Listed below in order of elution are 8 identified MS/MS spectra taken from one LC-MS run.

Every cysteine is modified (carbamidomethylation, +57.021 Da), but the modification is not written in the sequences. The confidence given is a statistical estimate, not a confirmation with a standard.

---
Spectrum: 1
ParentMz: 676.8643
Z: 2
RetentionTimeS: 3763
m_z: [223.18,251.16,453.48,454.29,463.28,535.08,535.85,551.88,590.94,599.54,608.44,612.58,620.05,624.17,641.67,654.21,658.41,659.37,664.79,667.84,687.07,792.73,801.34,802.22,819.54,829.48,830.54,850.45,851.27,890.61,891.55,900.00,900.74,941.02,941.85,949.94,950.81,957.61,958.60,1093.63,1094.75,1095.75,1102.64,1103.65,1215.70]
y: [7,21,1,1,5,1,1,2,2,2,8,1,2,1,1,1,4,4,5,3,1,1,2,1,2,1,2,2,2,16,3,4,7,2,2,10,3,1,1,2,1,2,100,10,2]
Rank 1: HLPDPIYEQIK
Estimated confidence: 0.90
Other candidates: n/a
Explained intensity: 67%
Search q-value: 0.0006
Species: Staphylococcus aureus
Peaks accounted for: 223.18 [a2]; 251.16 [b2]; 463.28 [b4]; 608.44 [y10^2+]; 667.84 [p-H2O^2+]; 890.61 [y7]; 891.55 [y7 iso1]; 1102.64 [y9]; 1103.65 [y9 iso1]

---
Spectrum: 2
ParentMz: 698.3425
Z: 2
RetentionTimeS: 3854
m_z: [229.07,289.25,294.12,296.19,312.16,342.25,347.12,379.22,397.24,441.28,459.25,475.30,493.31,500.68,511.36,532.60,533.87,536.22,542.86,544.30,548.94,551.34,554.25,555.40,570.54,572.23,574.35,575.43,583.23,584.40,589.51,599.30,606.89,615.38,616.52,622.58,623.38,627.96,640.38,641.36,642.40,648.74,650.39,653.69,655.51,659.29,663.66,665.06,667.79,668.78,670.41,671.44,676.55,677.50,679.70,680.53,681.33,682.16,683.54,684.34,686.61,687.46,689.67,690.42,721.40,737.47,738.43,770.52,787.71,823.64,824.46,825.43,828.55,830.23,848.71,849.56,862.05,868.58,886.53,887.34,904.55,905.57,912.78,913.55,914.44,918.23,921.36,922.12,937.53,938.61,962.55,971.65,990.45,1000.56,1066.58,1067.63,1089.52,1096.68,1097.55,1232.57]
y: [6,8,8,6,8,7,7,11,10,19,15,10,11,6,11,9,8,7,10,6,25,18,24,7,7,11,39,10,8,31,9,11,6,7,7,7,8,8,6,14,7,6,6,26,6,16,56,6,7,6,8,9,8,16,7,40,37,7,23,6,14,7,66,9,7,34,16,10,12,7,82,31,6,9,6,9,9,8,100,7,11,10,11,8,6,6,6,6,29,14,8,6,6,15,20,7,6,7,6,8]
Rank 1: ETVELSYDAVNR
Estimated confidence: 0.99
Other candidates: n/a
Explained intensity: 36%
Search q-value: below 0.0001
Species: Staphylococcus aureus
Peaks accounted for: 289.25 [y2]; 312.16 [b3-H2O]; 441.28 [b4-H2O or y4-H2O]; 459.25 [b4 or y4]; 533.87 [y9^2+]; 544.30 [a5]; 554.25 [b5-H2O]; 555.40 [b5-H2O iso1]; 572.23 [b5]; 574.35 [y5]; 575.43 [y5 iso1]; 641.36 [b6-H2O]; 642.40 [b6-H2O iso1]; 659.29 [b6]; 689.67 [p-H2O^2+]; 737.47 [y6]; 738.43 [y6 iso1]; 824.46 [y7]; 825.43 [y7 iso1]; 937.53 [y8]; 938.61 [y8 iso1]; 990.45 [b9-H2O]; 1066.58 [y9]; 1067.63 [y9 iso1]; 1089.52 [b10-H2O]

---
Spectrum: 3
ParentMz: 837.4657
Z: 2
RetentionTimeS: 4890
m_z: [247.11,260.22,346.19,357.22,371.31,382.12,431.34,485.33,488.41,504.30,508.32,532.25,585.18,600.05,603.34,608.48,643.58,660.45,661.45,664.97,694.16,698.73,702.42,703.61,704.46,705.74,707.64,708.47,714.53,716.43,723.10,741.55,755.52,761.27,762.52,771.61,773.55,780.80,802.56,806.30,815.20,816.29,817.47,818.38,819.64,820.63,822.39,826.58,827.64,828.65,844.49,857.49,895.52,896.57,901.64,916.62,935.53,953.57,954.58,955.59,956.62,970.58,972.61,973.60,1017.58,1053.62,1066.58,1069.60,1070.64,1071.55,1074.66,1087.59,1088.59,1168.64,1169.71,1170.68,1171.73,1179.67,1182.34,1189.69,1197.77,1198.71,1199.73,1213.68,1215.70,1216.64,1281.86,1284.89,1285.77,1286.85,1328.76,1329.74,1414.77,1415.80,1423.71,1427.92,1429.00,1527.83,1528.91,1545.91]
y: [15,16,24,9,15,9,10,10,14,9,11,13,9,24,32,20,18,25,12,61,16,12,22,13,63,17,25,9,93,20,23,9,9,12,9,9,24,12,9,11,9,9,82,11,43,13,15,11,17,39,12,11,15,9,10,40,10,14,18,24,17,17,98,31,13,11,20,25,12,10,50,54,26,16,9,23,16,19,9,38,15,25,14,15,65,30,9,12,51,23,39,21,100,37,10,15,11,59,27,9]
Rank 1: FVVIQDQALRDELK
Estimated confidence: 0.99
Other candidates: n/a
Explained intensity: 54%
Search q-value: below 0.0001
Species: Staphylococcus aureus
Peaks accounted for: 247.11 [b2]; 260.22 [y2]; 346.19 [b3]; 371.31 [y3-H2O]; 431.34 [a4]; 504.30 [y4]; 608.48 [y10^2+]; 660.45 [y5]; 661.45 [y5 iso1]; 664.97 [y11^2+]; 702.42 [b6]; 703.61 [b6 iso1]; 714.53 [y12^2+]; 773.55 [y6]; 828.65 [p-H2O^2+]; 844.49 [y7]; 901.64 [b8]; 954.58 [y8-H2O]; 955.59 [y8-NH3]; 956.62 [y8-NH3 iso1]; 972.61 [y8]; 973.60 [y8 iso1]; 1069.60 [y9-H2O]; 1087.59 [y9]; 1088.59 [y9 iso1]; 1170.68 [b10]; 1171.73 [b10 iso1]; 1215.70 [y10]; 1216.64 [y10 iso1]; 1285.77 [b11]; 1286.85 [b11 iso1]; 1328.76 [y11]; 1329.74 [y11 iso1]; 1414.77 [b12]; 1415.80 [b12 iso1]; 1427.92 [y12]; 1429.00 [y12 iso1]; 1527.83 [b13]; 1528.91 [b13 iso1]

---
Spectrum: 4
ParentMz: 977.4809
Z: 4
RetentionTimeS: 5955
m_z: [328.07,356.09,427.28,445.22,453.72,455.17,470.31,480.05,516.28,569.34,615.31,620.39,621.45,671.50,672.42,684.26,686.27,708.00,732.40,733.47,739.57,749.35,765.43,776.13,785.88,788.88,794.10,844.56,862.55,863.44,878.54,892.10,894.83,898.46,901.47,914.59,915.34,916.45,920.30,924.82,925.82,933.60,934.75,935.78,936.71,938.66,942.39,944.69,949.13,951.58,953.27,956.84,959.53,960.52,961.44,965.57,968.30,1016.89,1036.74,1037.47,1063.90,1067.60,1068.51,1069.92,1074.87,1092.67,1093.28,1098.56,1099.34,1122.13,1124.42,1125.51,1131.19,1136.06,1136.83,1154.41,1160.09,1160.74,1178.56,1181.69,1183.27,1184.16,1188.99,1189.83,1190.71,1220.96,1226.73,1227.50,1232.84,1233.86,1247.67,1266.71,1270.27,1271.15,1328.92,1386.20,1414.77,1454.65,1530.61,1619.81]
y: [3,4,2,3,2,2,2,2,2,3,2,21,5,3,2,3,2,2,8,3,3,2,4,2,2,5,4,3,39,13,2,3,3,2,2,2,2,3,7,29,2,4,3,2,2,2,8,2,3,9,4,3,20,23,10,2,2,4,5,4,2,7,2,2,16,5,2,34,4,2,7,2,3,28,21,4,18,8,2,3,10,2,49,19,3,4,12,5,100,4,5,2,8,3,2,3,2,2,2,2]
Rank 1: VLMSALANAEHNYDMNTDELVVKEAYANEGPTLKR
Estimated confidence: 0.99
Other candidates: n/a
Explained intensity: 21%
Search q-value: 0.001
Species: Staphylococcus aureus
Peaks accounted for: 569.34 [b11^2+]; 671.50 [y6]; 672.42 [y6 iso1]; 686.27 [b7]; 765.43 [b14^2+]; 1074.87 [y28^3+]; 1098.56 [y29^3+ or b30^3+]; 1136.06 [y30^3+]; 1188.99 [y32^3+]; 1270.27 [y34^3+]

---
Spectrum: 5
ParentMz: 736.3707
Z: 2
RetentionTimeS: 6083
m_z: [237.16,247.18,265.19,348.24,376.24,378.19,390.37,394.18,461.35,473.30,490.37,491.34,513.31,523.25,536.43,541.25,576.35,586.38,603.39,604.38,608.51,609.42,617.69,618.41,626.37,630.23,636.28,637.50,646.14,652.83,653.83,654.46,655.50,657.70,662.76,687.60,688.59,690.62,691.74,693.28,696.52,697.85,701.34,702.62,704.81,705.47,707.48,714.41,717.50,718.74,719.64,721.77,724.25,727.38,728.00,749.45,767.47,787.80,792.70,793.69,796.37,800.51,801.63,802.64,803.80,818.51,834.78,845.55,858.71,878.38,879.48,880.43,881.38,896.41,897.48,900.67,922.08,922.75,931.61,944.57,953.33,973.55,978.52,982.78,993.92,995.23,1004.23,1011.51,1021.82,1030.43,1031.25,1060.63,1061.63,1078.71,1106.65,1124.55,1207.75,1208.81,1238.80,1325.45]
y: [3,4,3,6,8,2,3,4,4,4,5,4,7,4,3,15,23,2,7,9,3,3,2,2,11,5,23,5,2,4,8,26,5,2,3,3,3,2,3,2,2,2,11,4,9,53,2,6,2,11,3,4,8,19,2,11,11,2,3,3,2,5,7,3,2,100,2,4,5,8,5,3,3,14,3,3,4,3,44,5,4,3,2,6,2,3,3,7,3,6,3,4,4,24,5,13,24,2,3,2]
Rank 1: YTEFILEDLNSK
Estimated confidence: 0.99
Other candidates: n/a
Explained intensity: 66%
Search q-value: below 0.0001
Species: Staphylococcus aureus
Peaks accounted for: 237.16 [a2]; 247.18 [b2-H2O]; 265.19 [b2]; 348.24 [y3]; 376.24 [b3-H2O]; 394.18 [b3]; 461.35 [y4]; 513.31 [a4]; 523.25 [b4-H2O]; 541.25 [b4]; 576.35 [y5]; 604.38 [y10^2+]; 626.37 [a5]; 636.28 [b5-H2O]; 654.46 [b5]; 655.50 [b5 iso1]; 705.47 [y6]; 727.38 [p-H2O^2+]; 749.45 [b6-H2O]; 767.47 [b6]; 800.51 [y7-H2O]; 818.51 [y7]; 896.41 [b7]; 897.48 [b7 iso1]; 931.61 [y8]; 1011.51 [b8]; 1060.63 [y9-H2O]; 1061.63 [y9-NH3]; 1078.71 [y9]; 1106.65 [b9-H2O]; 1124.55 [b9]; 1207.75 [y10]; 1208.81 [y10 iso1]; 1238.80 [b10]

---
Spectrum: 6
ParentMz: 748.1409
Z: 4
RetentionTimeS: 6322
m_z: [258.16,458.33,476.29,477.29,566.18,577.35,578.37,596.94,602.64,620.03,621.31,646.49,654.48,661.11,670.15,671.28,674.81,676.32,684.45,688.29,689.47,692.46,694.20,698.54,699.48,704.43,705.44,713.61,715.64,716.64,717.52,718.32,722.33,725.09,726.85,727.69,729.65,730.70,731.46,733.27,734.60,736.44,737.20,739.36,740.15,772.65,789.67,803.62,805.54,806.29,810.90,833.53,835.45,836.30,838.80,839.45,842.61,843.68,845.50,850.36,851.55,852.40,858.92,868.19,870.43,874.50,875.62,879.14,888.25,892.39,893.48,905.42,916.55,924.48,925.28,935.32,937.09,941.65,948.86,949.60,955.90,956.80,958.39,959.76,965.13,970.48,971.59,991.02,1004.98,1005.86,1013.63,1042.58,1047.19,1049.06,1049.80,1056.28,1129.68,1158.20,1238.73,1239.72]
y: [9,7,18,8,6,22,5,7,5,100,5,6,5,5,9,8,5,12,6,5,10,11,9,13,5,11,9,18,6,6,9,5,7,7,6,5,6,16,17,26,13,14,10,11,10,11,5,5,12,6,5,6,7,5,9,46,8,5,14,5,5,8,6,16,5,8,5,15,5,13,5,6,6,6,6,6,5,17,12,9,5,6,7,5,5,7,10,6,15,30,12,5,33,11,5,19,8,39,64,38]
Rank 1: VASILAHTLYDYPSHQLVTFGVTGTNGK
Estimated confidence: 0.99
Other candidates: n/a
Explained intensity: 12%
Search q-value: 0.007
Species: Staphylococcus aureus
Peaks accounted for: 258.16 [b3]; 458.33 [y5-H2O]; 476.29 [y5]; 577.35 [y6]; 578.37 [y6 iso1]; 676.32 [y7]; 692.46 [b7]; 733.27 [y8 or y20^3+]; 948.86 [b27^3+]; 1004.98 [b18^2+]; 1042.58 [y19^2+]

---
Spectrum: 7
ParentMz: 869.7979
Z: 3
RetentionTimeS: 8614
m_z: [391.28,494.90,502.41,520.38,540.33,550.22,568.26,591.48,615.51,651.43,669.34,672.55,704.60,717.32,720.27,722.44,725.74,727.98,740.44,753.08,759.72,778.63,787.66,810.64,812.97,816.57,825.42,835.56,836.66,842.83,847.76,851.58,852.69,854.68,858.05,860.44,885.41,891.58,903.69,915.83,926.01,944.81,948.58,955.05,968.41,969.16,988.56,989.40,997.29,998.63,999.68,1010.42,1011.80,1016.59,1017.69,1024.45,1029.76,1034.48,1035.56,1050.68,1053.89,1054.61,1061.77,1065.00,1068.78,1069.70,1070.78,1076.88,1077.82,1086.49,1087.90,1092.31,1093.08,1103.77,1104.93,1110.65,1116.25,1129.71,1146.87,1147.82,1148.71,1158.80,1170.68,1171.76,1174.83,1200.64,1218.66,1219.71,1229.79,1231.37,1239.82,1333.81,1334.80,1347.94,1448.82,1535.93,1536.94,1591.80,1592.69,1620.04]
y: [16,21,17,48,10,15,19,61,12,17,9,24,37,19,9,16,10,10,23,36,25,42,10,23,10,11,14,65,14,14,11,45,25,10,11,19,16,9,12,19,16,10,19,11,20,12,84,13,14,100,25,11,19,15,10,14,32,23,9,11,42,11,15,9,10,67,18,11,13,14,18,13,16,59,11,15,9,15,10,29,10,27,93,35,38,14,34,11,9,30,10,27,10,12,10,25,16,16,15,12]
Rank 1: DDVTKLPFIEFQADPIYINQIK
Estimated confidence: 0.99
Other candidates: n/a
Explained intensity: 22%
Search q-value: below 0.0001
Species: Staphylococcus aureus
Peaks accounted for: 502.41 [y4]; 615.51 [y5]; 672.55 [b6]; 725.74 [y12^2+]; 753.08 [b13^2+]; 778.63 [y6]; 810.64 [b14^2+]; 891.58 [y7]; 915.83 [b16^2+]; 997.29 [b17^2+]; 1029.76 [b9]; 1053.89 [b18^2+]; 1103.77 [y9]; 1104.93 [y9 iso1]; 1110.65 [b19^2+]; 1158.80 [b10]; 1174.83 [y10]; 1231.37 [b21^2+]; 1620.04 [b14]

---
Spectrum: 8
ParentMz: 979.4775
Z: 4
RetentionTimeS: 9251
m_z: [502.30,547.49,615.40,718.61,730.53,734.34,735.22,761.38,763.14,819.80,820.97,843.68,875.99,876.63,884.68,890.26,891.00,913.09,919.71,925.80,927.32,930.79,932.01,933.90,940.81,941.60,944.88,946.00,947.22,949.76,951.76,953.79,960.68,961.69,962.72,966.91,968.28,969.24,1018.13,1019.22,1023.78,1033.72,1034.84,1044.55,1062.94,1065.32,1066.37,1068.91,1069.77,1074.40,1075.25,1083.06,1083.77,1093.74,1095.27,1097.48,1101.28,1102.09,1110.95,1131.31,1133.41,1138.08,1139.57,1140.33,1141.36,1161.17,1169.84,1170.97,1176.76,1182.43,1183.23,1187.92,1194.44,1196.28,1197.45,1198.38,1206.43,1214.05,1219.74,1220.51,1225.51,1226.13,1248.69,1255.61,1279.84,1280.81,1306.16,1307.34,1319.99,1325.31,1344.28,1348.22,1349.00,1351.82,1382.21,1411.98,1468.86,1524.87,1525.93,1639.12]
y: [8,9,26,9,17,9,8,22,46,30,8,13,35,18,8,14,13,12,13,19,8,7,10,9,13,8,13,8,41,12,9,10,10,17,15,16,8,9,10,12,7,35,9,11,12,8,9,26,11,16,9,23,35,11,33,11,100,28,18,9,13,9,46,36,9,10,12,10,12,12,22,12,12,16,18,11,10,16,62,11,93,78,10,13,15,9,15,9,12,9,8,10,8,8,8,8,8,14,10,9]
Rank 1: LQEEDPTFHAHTDEETGQVIIGGMGELHLDILVDR
Estimated confidence: 0.99
Other candidates: n/a
Explained intensity: 40%
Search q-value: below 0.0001
Species: Staphylococcus aureus
Peaks accounted for: 502.30 [y4]; 615.40 [y5 or b5]; 730.53 [y6]; 761.38 [b13^2+]; 763.14 [y14^2+]; 819.80 [y15^2+]; 843.68 [y7]; 875.99 [y16^2+]; 925.80 [y17^2+]; 960.68 [b8 or b17-H2O^2+]; 1018.13 [y19^2+]; 1033.72 [b18^2+]; 1068.91 [y20^2+ or y29^3+]; 1083.06 [b19^2+]; 1093.74 [y9]; 1097.48 [b9]; 1101.28 [y30^3+ or b30^3+]; 1133.41 [y21^2+]; 1139.57 [b20^2+ or y31^3+]; 1196.28 [b21^2+]; 1225.51 [y33^3+]; 1255.61 [y23^2+]; 1279.84 [y11]; 1280.81 [y11 iso1]; 1411.98 [b26^2+]; 1524.87 [y14]; 1525.93 [y14 iso1]

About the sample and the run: Organism of origin: Staphylococcus aureus subsp. aureus str. Newman. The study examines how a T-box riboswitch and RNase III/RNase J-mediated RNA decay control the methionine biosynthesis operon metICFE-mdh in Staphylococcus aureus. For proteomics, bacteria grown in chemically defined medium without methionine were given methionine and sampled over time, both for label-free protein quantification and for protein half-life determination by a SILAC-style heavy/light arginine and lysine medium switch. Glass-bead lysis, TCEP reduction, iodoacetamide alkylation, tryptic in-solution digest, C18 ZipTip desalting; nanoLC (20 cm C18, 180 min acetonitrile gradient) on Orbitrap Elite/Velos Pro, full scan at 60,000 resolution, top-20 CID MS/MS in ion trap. Experimental condition: strain: Newman; material: cells; medium: chemically defined medium without methionine; treatment: methionine addition after methionine deprivation; dose: 10 mM methionine; time: 240 min after methionine addition; method: Orbitrap Elite, label-free. The protease used was trypsin. The method of fragmentation was CID. Fragment masses are of low resolution, good to about 0.5 m/z.